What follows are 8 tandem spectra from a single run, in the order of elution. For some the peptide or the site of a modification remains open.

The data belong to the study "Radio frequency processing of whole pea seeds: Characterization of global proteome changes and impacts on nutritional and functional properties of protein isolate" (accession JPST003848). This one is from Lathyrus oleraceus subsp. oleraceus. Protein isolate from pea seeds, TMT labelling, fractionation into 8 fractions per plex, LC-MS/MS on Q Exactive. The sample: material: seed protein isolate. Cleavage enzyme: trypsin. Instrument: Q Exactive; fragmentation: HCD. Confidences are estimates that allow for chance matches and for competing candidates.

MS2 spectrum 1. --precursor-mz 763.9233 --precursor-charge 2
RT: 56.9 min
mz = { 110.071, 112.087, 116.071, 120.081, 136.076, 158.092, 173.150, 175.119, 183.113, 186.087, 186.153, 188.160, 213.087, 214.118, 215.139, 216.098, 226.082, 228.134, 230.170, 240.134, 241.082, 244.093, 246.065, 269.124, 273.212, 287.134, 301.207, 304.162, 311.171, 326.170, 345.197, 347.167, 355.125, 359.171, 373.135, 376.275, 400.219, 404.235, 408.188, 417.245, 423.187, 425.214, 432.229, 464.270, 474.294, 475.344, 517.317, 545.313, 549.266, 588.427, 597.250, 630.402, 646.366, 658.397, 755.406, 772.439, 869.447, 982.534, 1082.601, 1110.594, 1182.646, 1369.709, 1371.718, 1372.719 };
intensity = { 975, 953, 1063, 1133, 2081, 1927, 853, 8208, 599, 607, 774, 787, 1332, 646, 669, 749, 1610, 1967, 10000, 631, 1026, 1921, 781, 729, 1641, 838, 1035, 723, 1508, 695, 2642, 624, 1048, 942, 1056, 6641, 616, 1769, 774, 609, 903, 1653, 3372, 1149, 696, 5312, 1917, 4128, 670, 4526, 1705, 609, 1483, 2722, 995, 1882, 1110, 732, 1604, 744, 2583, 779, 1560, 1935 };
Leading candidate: (tmt)-DSLINAN(-nh3)GLIER
Assignment confidence: very low, 35%
Not ruled out: (tmt)-DSLINAN(-nh3)GIIER (very low, 35%)
Precursor neutral mass: 1525.832 Da
Fragment ions (best match): tag ion (230.17); y_1 (175.12); b_3 (545.31); b_2 (432.23); b_4 (658.40); b_1 (345.20); y_11 (1182.65); y_1-NH3 (158.09); a_3 (517.32); b_5 (772.44); a_2 (404.24); internal AN(-nh3)G (226.08); a_9 (1082.60); y_8 (869.45); y_7 (755.41); R-NH3 immonium (112.09); y_2-NH3 (287.13); b_9 (1110.59); y_9 (982.53); y_2 (304.16); y_3-NH3 (400.22); y_3 (417.25); a_4 (630.40)

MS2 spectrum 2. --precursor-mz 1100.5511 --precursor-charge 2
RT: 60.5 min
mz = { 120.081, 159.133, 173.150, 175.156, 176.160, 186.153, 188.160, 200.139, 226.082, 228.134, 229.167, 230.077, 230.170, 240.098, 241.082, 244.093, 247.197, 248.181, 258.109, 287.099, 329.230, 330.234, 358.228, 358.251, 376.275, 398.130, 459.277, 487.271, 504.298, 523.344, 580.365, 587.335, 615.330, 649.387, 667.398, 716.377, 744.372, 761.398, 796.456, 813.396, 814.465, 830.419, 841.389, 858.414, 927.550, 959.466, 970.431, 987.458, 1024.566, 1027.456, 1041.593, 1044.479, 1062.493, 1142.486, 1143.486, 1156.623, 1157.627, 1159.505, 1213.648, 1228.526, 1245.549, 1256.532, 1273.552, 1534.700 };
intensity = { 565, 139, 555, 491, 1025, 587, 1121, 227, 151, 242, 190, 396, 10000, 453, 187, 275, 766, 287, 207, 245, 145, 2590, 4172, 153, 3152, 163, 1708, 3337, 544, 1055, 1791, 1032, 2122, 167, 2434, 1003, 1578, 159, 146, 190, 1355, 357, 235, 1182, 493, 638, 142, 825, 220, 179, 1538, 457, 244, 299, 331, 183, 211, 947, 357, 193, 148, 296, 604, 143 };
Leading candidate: (tmt)-QEQENEGN(deam)NIFSGFK(tmt)
Assignment confidence: high, 99%
Monoisotopic mass: 2199.0850 Da | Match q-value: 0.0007 | Precursor neutral mass: 2199.088 Da
Fragment ions: tag ion (230.17); b_1 (358.23); b_2 (487.27); y_1 (376.28); a_1 (330.23); y_4 (667.40); b_3 (615.33); y_3 (580.37); a_2 (459.28); b_4 (744.37); y_7 (1041.59); y_5 (814.47); b_5 (858.41); y_2 (523.34); a_3 (587.34); a_4 (716.38); b_8 (1159.51); b_6 (987.46); a_6 (959.47); b_9 (1273.55); F immonium (120.08); y_6 (927.55); b_7 (1044.48); internal EQ-H2O (240.10); internal N(deam)N (230.08); a_5 (830.42); y_9 (1213.65); b_8-NH3 isotope (1143.49); b_8-NH3 (1142.49); b_9-NH3 (1256.53); internal EN (244.09); internal GN(deam)N (287.10); internal NI (228.13); b_5-NH3 (841.39); internal NI-CO (200.14); y_7-NH3 (1024.57); y_8 isotope (1157.63); internal EQ (258.11); y_8 (1156.62); b_7-NH3 (1027.46); y_4-H2O (649.39); internal EN-H2O (226.08); a_9 (1245.55); y_5-H2O (796.46); b_6-NH3 (970.43)

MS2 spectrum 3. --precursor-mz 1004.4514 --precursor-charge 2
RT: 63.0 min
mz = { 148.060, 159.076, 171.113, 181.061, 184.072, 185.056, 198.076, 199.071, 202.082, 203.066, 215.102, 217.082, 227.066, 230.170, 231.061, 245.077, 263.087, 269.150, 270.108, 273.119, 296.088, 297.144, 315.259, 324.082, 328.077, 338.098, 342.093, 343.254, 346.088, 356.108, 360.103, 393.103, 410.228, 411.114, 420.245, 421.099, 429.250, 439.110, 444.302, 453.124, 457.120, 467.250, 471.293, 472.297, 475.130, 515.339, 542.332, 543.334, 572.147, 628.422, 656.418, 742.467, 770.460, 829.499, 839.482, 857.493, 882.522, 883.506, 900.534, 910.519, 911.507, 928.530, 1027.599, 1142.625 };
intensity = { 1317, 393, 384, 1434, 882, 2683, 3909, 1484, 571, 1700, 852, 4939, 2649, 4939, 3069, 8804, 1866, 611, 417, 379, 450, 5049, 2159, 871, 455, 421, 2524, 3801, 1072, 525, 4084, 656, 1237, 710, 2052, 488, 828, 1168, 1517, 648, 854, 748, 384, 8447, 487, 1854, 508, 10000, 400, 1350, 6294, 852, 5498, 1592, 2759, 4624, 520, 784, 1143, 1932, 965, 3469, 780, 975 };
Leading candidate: (tmt)-LEALNSAVDEDEDDDE
Assignment confidence: fairly high, 90%
Monoisotopic mass: 2006.8643 Da | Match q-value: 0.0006 | Precursor neutral mass: 2006.888 Da
Fragment ions: b_3 (543.33); y_2-H2O (245.08); b_2 (472.30); b_4 (656.42); b_5 (770.46); tag ion (230.17); b_6 (857.49); y_3-H2O (360.10); b_1 (343.25); b_7 (928.53); internal DD (231.06); b_6-H2O (839.48); a_1 (315.26); b_7-H2O (910.52); y_2 (263.09); a_3 (515.34); internal DD-CO (203.07); a_6 (829.50); a_2 (444.30); a_4 (628.42); y_1 (148.06); a_7 (900.53); internal DDD (346.09); b_9 (1142.63); b_7-NH3 (911.51); internal NS-H2O (184.07); internal VD (215.10); a_5 (742.47); b_8 (1027.60); internal NS (202.08); y_4-H2O (475.13); internal SA (159.08); internal AV (171.11); internal NSA (273.12)

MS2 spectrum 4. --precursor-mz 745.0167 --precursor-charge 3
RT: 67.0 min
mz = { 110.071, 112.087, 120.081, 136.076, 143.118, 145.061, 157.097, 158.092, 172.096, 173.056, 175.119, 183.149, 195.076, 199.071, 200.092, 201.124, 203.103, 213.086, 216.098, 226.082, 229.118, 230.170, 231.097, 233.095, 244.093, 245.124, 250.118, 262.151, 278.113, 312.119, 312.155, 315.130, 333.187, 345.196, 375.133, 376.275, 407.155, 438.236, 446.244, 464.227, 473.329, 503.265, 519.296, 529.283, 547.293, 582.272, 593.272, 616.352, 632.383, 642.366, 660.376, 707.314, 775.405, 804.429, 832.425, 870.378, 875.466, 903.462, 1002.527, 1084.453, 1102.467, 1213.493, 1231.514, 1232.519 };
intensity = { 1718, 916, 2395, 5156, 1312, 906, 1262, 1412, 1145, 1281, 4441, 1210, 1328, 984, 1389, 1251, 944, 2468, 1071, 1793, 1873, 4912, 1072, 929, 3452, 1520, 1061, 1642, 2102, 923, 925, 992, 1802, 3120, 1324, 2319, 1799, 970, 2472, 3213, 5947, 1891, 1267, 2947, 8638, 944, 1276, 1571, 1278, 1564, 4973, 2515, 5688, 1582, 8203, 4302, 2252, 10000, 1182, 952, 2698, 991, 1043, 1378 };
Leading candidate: (tmt)-DTTLN(deam)GAVETMYNEMASR
Assignment confidence: high, 99%
Monoisotopic mass: 2232.0241 Da | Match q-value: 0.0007 | Taxon: Pisum sativum | Precursor neutral mass: 2232.028 Da
Fragment ions: b_7 (903.46); b_3 (547.29); b_6 (832.43); b_5 (775.41); Y immonium (136.08); b_4 (660.38); tag ion (230.17); y_1 (175.12); y_7 (870.38); internal NE (244.09); y_4 (464.23); b_1 (345.20); b_3-H2O (529.28); y_9 (1102.47); y_6 (707.31); b_2 (446.24); internal ET-H2O (213.09); a_7 (875.47); internal YN (278.11); internal LN(deam) (229.12); y_3 (333.19); internal YNE (407.16); internal NE-H2O (226.08); y_2 (262.15); a_6 (804.43); b_4-H2O (642.37); y_2-NH3 (245.12); y_1-NH3 (158.09); y_10 isotope (1232.52); internal NEM (375.13); internal N(deam)G (173.06); a_4 (632.38); y_5 (593.27); a_3 (519.30); internal LN(deam)-CO (201.12); b_8 (1002.53); internal ET (231.10); internal NE-CO (216.10); internal YN-CO (250.12); y_10 (1231.51); y_10-H2O (1213.49); y_9-H2O (1084.45); internal TT (203.10); internal TM (233.10); R-NH3 immonium (112.09); internal N(deam)G-CO (145.06)

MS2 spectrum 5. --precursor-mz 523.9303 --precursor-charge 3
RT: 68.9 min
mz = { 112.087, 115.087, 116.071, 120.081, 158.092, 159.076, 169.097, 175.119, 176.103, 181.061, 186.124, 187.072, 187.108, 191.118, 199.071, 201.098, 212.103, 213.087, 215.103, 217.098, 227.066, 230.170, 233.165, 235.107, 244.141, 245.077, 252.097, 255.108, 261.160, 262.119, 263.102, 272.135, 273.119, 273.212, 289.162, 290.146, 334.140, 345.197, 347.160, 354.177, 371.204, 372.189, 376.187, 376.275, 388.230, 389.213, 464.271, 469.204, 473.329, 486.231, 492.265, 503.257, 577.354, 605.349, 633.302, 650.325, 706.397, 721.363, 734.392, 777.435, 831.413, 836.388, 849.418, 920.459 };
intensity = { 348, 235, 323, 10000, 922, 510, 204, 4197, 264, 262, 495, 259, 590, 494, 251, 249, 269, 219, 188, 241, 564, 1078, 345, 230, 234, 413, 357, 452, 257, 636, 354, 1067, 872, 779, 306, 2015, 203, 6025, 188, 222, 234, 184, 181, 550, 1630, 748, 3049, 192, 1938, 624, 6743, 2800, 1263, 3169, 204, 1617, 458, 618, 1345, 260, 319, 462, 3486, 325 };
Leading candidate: (tmt)-DFLEDAFNVN(deam)R
Assignment confidence: fairly high, 95%
Monoisotopic mass: 1568.7674 Da | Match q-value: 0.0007 | Precursor neutral mass: 1568.769 Da
Fragment ions: F immonium (120.08); b_2 (492.27); b_1 (345.20); y_1 (175.12); b_5 (849.42); b_3 (605.35); a_2 (464.27); y_4 (503.26); y_2 (290.15); y_5 (650.33); b_4 (734.39); a_3 (577.35); tag ion (230.17); y_2-H2O (272.14); y_1-NH3 (158.09); y_2-NH3 (273.12); y_3 (389.21); internal FN (262.12); y_4-NH3 (486.23); y_6 (721.36); internal VN(deam)-CO (187.11); internal ED-H2O (227.07); internal DA-CO (159.08); y_7 (836.39); a_4 (706.40); internal ED (245.08); R-NH3 immonium (112.09); internal FL-CO (233.17); b_6 (920.46); b_5-H2O (831.41); internal DA (187.07); internal FL (261.16); y_3-H2O (371.20); y_5-NH3 (633.30); internal DAF (334.14); internal VN(deam) (215.10); y_3-NH3 (372.19)

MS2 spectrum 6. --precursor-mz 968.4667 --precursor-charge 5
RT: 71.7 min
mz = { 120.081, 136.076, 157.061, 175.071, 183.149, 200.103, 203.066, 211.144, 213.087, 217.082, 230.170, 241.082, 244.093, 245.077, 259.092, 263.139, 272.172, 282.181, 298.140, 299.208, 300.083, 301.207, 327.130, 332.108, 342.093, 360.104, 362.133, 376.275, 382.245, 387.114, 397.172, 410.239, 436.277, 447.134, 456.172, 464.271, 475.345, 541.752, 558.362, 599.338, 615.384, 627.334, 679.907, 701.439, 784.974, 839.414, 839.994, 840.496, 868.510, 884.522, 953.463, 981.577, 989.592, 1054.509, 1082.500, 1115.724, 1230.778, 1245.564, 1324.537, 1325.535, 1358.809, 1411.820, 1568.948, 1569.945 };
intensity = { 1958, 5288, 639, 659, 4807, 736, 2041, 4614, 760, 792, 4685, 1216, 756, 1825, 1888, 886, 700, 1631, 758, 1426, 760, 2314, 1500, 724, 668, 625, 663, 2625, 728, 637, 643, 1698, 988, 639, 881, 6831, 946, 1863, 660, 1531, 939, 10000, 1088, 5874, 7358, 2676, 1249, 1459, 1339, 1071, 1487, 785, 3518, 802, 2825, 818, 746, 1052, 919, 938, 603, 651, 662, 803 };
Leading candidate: (tmt)-AYYPDNEYSDEDDFSDSDEEEIPLAQPIENGK(tmt)PEVK(tmt) picked at isotope +3
Assignment confidence: fairly high, 90%
Monoisotopic mass: 4834.2754 Da | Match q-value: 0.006 | Taxon: Pisum sativum | Precursor neutral mass: 4837.297 Da (M+3 peak)
Fragment ions: b_3 (627.33); y_10++ (784.97); b_2 (464.27); y_4 (701.44); Y immonium (136.08); internal IP-CO (183.15); tag ion (230.17); internal IP (211.14); y_14++ (989.59); b_7 (1082.50); b_5 (839.41); y_1 (376.28); b_1 (301.21); internal SD (203.07); F immonium (120.08); internal EE (259.09); internal DE (245.08); internal PLAQ (410.24); internal PLA (282.18); a_3 (599.34); internal PDN (327.13); b_6 (953.46); y_11-NH3++ (840.50); internal PIENGK(tmt) (868.51); y_11-H2O++ (839.99); internal EE-H2O (241.08); y_8++ (679.91); y_12++ (884.52); b_8 (1245.56); a_2 (436.28); y_2 (475.35); y_7++ (615.38); internal PDNE (456.17); y_6 (1115.72); y_10 isotope (1569.95); a_7 (1054.51); internal DE-CO (217.08); internal PD (213.09); internal NE (244.09); internal AQ (200.10); internal SDE (332.11); internal DED-H2O (342.09); y_10 (1568.95); y_6++ (558.36); internal SD-CO (175.07); internal SDED (447.13); internal DED (360.10); y_8 (1358.81)

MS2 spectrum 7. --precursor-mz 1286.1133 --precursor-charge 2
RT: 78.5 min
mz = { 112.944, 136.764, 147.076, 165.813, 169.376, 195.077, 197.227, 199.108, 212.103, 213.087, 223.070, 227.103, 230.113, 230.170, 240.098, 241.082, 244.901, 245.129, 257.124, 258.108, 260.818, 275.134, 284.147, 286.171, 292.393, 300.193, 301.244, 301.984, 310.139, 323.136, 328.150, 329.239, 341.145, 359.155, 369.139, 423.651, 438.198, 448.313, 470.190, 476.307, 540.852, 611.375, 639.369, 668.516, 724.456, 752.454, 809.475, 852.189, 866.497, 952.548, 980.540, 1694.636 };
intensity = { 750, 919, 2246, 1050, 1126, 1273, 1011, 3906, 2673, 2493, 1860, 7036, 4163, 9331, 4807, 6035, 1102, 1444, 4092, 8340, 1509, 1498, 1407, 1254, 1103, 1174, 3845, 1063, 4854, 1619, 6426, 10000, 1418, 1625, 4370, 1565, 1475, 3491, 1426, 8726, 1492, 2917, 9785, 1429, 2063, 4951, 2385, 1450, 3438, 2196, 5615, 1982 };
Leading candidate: (tmt)-VFYLGGNPETEFPETQEEQQ
Assignment confidence: fairly high, 90%
Monoisotopic mass: 2570.2016 Da | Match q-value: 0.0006 | Precursor neutral mass: 2570.212 Da
Fragment ions: b_1 (329.24); b_3 (639.37); tag ion (230.17); b_2 (476.31); y_2-NH3 (258.11); internal PE (227.10); internal PET (328.15); b_7 (980.54); b_4 (752.45); internal PET-H2O (310.14); internal TQ (230.11); y_2-H2O (257.12); internal PE-CO (199.11); a_1 (301.24); a_2 (448.31); b_6 (866.50); a_3 (611.38); internal NP (212.10); b_5 (809.48); y_1 (147.08); a_7 (952.55); a_4 (724.46); internal ETQ (359.16); internal NPE-H2O (323.14); y_2 (275.13); internal FP (245.13); internal NPE (341.15)

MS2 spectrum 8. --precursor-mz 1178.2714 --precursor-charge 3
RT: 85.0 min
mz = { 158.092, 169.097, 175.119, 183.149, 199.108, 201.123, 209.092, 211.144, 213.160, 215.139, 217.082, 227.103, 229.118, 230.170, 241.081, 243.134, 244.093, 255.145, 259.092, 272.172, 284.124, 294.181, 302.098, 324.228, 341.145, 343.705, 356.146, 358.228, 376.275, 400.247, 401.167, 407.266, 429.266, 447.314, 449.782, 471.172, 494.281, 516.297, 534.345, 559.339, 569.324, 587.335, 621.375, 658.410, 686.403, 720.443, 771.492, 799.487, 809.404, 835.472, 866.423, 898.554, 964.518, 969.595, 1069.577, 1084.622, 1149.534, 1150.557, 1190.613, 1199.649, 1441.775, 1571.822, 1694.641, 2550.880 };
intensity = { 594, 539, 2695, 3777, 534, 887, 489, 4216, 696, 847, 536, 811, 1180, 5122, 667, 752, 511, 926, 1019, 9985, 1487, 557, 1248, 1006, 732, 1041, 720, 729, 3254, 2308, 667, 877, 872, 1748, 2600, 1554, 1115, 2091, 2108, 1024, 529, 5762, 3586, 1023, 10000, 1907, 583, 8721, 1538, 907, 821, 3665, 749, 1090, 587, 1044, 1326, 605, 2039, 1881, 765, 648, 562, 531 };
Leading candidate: (tmt)-AGASAVLVADDIEEPLITMDTPEEDVSSAK(tmt) picked at isotope +1
Assignment confidence: high, 99%
Monoisotopic mass: 3530.7955 Da | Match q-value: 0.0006 | Precursor neutral mass: 3531.792 Da (M+1 peak)
Fragment ions: b_6 (686.40); b_7 (799.49); b_5 (587.34); tag ion (230.17); internal PL (211.14); internal PL-CO (183.15); b_8 (898.55); y_4 (621.38); y_1 (376.28); y_3 (534.35); b_4 (516.30); y_9 (1190.61); y_5 (720.44); b_11 (1199.65); y_2 (447.31); internal PEED (471.17); internal ADD (302.10); internal DI (229.12); b_9 (969.60); b_10 (1084.62); a_5 (559.34); a_6 (658.41); internal EE (259.09); internal PLI (324.23); y_6 (835.47); internal DI-CO (201.12); b_3 (429.27); internal IT (215.14); internal EP (227.10); b_13 (1441.78); internal IE (243.13); y_7 (964.52); b_2 (358.23); internal EEP (356.15); internal VL (213.16); internal VADD (401.17); internal EE-H2O (241.08); a_7 (771.49); internal DT (217.08); internal TP (199.11); b_5-H2O (569.32); internal EP-H2O (209.09)